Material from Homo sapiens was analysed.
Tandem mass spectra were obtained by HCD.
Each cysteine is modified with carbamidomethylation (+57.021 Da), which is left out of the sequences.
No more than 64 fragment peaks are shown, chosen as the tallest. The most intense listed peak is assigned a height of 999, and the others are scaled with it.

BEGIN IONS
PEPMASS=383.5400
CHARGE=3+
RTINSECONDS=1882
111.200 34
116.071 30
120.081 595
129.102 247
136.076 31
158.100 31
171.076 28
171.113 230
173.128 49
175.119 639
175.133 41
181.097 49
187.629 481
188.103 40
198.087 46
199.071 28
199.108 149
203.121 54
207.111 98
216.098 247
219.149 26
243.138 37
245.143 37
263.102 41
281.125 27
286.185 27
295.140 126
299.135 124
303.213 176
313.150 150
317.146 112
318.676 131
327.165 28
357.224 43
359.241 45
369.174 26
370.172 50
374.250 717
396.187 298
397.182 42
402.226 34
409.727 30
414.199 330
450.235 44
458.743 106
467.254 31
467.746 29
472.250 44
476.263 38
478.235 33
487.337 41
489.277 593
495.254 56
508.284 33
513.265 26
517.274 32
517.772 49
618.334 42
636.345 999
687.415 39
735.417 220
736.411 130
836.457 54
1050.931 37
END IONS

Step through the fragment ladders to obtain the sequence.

The neutral mass is 1147.598 Da for the 3+ precursor at m/z 383.5400.

Beginning at water plus a proton (19.018), read the y ions from the C-terminus:
y1 175.119: +156.101 = R
y2 303.213: +128.094 = K
y3 374.250: +71.037 = A
y4 489.277: +115.027 = D
y5 636.345: +147.068 = F
y6 735.417: +99.072 = V
y7 836.457: +101.040 = T
Delta (MH+ - last y): 312.15 = residues left unassigned

b ladder as read from the N-terminus, with a proton (1.007) as the base:
b2 199.108: +198.101 = a gap consistent with P + T
b3 313.150: +114.042 = N
b4 414.199: +101.049 = T
b5 513.265: +99.066 = V

Reading, N- to C-terminus: [198.101]NTVFDAKR (unresolved stretches are given as masses).

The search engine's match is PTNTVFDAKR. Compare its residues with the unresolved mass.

198.101: PT, 198.100 by calculation
Peptide mass: 1147.599 Da (calculated).

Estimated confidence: 99%
Annotation: y(1) at 175.119, y(2) at 303.213, y(3) at 374.250, y(3)²⁺ at 187.629, y(4) at 489.277, y(4)²⁺ at 245.143, y(5) at 636.345, y(5)²⁺ at 318.676, y(6) at 735.417, y(7) at 836.457, b(2) at 199.108, b(3) at 313.150, b(4) at 414.199, b(5) at 513.265, y(2)-NH3 at 286.185, y(3)-NH3 at 357.224, y(4)-NH3 at 472.250, y(5)-H2O at 618.334, y(7)-H2O²⁺ at 409.727, y(9)-H2O²⁺ at 517.274, b(2)-H2O at 181.097, b(3)-H2O at 295.140, b(4)-H2O at 396.187, b(5)-H2O at 495.254, a(2) at 171.113, internal-TN-CO at 188.103, internal-TN-H2O at 198.087, internal-TN at 216.098, internal-FD at 263.102, internal-TNT-H2O at 299.135, internal-TNT at 317.146, F immonium at 120.081